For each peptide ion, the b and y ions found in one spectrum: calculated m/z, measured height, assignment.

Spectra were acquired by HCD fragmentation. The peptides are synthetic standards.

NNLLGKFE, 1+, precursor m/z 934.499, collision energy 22
787.446	100 b7
342.177	72 b3
480.245	64 y4
455.261	60 b4
640.378	60 b6
593.329	33 y5
423.224	23 y3
512.283	23 b5
706.413	19 y6
229.093	10 b2

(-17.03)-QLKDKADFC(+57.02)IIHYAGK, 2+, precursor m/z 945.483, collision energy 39
468.245	100 b4
438.235	80 y4
275.171	79 y3
204.134	78 y2
575.294	59 y5
147.113	25 y1
596.340	22 b5
1202.587	20 b10
667.377	19 b6
1089.503	17 b9
1315.672	16 b11
688.378	15 y6
782.404	14 b7
929.473	12 b8
353.218	9 b3
545.255	7 b9++
601.797	7 b10++
1294.625	7 y11
225.123	6 b2
961.492	5 y8
726.869	4 b12++
1108.561	4 y9
647.816	3 y11++
1223.588	3 y10

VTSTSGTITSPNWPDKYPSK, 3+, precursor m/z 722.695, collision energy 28
983.481	100 y18++
889.441	70 y16++
201.123	55 b2
845.925	50 y15++
834.436	44 y7
331.198	40 y3
939.965	30 y17++
1034.005	30 y19++
710.349	28 y12++
1231.611	26 y10
616.309	23 y10++
766.891	20 y13++
622.356	15 y5
1318.643	15 y11
1419.690	15 y12
659.825	14 y11++
817.415	14 y14++
494.261	11 y4
147.113	7 y1
417.721	7 y7++
1020.515	6 y8
1134.558	6 y9
234.145	2 y2
288.155	2 b3
389.203	2 b4
510.761	2 y8++
476.235	1 b5